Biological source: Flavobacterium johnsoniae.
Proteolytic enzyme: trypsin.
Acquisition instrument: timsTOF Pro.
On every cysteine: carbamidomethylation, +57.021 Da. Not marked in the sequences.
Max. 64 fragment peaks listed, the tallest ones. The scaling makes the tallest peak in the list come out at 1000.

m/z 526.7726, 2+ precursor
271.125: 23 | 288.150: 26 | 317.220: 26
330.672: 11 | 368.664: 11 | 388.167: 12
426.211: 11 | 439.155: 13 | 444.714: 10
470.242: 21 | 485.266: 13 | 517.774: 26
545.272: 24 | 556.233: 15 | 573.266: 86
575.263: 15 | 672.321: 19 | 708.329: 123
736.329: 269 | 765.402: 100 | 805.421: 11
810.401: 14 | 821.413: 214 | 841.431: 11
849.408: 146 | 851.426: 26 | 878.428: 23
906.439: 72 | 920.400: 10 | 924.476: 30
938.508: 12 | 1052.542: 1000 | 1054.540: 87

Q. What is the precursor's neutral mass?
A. The neutral mass is 1051.531 Da, from (m/z − 1.00728) × 2.

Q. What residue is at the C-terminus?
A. K = lysine.

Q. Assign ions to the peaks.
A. b_2-17 271.125 | b_2 288.150 | y_3 317.220 | b_6(2+) 368.664 | b_8-18(2+) 444.714 | precursor-18(2+) 517.774 | a_5 545.272 | b_5-17 556.233 | b_5 573.266 | b_6 736.329 | y_7 765.402 | b_7 849.408 | b_8 906.439 | precursor 1052.542

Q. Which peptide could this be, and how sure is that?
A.
  MRPGMYIGK	0.99

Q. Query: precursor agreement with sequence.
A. By calculation the m/z is 526.7726, which means an error of 0.0 ppm.